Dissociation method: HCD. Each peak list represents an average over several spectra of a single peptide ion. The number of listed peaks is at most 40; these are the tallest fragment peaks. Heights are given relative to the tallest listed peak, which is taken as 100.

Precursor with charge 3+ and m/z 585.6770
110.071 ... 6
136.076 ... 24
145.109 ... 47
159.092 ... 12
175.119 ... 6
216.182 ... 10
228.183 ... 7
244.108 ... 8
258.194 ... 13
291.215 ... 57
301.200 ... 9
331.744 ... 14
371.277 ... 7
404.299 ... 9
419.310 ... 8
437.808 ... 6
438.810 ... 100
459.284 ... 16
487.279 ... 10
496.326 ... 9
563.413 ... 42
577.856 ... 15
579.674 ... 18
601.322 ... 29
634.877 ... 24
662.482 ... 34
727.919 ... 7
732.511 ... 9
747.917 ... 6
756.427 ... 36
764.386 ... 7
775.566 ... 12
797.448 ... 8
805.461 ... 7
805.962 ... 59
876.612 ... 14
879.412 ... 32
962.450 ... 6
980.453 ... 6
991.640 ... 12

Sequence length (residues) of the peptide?
The peptide is 11 residues long.

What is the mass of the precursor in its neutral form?
M = (m/z − 1.00728) × 3 = 1754.009 Da.

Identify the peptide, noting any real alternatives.
[+144.1021]-VGWNYDTLVK[+144.1021]K[+144.1021] - very strong, 99%

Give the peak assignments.
291.22 (y1), 563.41 (y2), 662.48 (y3), 331.74 (y3++), 775.57 (y4), 876.61 (y5), 438.81 (y5++), 991.64 (y6), 496.33 (y6++), 577.86 (y7++), 634.88 (y8++), 727.92 (y9++), 756.43 (y10++), 301.20 (b2), 487.28 (b3), 601.32 (b4), 764.39 (b5), 879.41 (b6), 980.45 (b7), 747.92 (y10-NH3++), 962.45 (b7-H2O), 216.18 (a1), 459.28 (a3), 579.67 (precursor-H2O+++), 244.11 (int. GW), 136.08 (immonium Y), 159.09 (immonium W), 145.11 (tag ion)

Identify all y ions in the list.
y1, y2, y3, y4, y5, y6, y7, y8, y9 and y10.

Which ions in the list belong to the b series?
b2, b3, b4, b5, b6 and b7.